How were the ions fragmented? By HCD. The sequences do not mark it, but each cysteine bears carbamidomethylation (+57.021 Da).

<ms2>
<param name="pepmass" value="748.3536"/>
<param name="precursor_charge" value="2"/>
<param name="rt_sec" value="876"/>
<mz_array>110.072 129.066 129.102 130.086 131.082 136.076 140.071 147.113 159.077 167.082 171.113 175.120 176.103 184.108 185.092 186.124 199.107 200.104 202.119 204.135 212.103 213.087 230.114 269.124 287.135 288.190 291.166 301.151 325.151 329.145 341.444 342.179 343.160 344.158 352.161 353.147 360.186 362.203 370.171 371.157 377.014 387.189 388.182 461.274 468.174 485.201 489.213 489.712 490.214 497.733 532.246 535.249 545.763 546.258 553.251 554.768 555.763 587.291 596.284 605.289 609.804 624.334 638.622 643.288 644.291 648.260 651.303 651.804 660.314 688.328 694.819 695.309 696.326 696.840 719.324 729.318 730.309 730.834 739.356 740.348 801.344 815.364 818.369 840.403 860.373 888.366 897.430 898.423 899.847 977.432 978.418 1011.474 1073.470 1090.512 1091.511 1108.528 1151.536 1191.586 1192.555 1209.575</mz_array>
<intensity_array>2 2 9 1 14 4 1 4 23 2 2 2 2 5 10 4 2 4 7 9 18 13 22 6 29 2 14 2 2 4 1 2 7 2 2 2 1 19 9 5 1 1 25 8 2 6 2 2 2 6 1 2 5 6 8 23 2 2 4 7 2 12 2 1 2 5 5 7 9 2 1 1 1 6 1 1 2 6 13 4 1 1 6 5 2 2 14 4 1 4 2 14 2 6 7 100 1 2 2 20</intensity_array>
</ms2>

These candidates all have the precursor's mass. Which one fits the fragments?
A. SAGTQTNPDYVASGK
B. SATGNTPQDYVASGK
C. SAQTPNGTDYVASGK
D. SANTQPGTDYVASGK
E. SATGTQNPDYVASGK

Option C. Per candidate, the matched b and y ions number 9 for A, 9 for B, 17 for C, 10 for D and 9 for E.

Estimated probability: 0.99
Explained peaks: 129.10 is y_1-H2O, 130.09 is y_1-NH3, 131.08 is a_2, 136.08 is Y immonium, 147.11 is y_1, 159.08 is b_2, 171.11 is internal VA, 184.11 is internal PN-CO, 186.12 is y_2-H2O, 199.11 is internal TP, 200.10 is internal AQ, 202.12 is internal QT-CO, 204.14 is y_2, 212.10 is internal PN, 230.11 is internal QT, 269.12 is b_3-H2O, 287.14 is b_3, 291.17 is y_3, 301.15 is internal AQT, 360.19 is a_4, 362.20 is y_4, 370.17 is b_4-H2O, 371.16 is b_4-NH3, 388.18 is b_4, 461.27 is y_5, 485.20 is internal PNGTD, 497.73 is y_10-NH3²⁺, 545.76 is y_11-H2O²⁺, 546.26 is y_11-NH3²⁺, 554.77 is y_11²⁺, 596.28 is y_12-H2O²⁺, 605.29 is y_12²⁺, 624.33 is y_6, 648.26 is internal PNGTDY, 660.31 is y_13-H2O²⁺, 696.33 is y_14-NH3²⁺, 739.36 is y_7, 840.40 is y_8, 897.43 is y_9, 1011.47 is y_10, 1090.51 is y_11-H2O, 1091.51 is y_11-NH3, 1108.53 is y_11, 1192.56 is y_12-NH3, 1209.58 is y_12